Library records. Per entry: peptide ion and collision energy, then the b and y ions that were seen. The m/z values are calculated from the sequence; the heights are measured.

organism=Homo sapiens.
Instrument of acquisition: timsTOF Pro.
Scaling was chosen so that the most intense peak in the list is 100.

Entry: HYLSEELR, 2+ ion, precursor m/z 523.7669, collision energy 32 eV
301.1295 19 b2+
417.2456 36 y3+
501.2456 36 b4+
546.2882 3 y4+
630.2882 22 b5+
633.3203 39 y5+
746.4043 100 y6+
759.3308 15 b6+
872.4149 19 b7+
909.4677 43 y7+

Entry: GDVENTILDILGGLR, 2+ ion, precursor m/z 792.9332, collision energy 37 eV
272.1241 83 b3+
401.1667 50 b4+
402.2459 86 y4+
515.2096 45 b5+
515.3300 72 y5+
616.2573 82 b6+
628.4141 43 y6+
743.4410 100 y7+
856.5251 85 y8+
969.6091 97 y9+
1070.5364 35 b10+
1070.6569 41 y10+
1184.6997 67 y11+

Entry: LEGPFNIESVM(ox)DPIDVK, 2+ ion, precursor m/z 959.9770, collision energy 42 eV
243.1339 49 b2+
246.1812 60 y2+
361.2082 100 y3+
544.2766 34 b5+
571.3450 47 y5+
658.3195 58 b6+
686.3719 36 y6+
771.4036 42 b7+
1019.5078 26 y9+
1086.5466 28 b10+
1148.5504 38 y10+
1261.6344 21 y11+
1348.6089 5 b12+

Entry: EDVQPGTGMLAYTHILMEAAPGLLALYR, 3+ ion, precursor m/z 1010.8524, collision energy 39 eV
472.2038 59 b4+
635.3875 59 y5+
805.4930 100 y7+
884.9926 59 y16++
902.5458 30 y8+
973.5829 74 y9+
1029.4872 15 b19++
1044.6200 26 y10+
1198.5848 44 b23++
1280.1768 60 y24++

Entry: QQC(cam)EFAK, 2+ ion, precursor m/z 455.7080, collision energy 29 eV
218.1499 100 y2+
365.2183 77 y3+
494.2609 43 y4+
654.2916 41 y5+
782.3502 42 y6+

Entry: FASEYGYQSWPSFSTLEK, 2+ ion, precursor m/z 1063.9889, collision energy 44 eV
435.1874 14 b4+
490.2871 42 y4+
577.3192 38 y5+
598.2507 31 b5+
655.2722 37 b6+
724.3876 100 y6+
811.4196 54 y7+
818.3356 27 b7+
908.4724 31 y8+
946.3941 23 b8+
1033.4261 21 b9+
1094.5516 28 y9+
1181.5837 37 y10+
1309.6423 23 y11+

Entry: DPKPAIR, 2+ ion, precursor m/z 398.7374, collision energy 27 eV
341.1819 63 b3+
456.2929 100 y4+
584.3879 52 y5+
622.3559 44 b6+
681.4406 58 y6+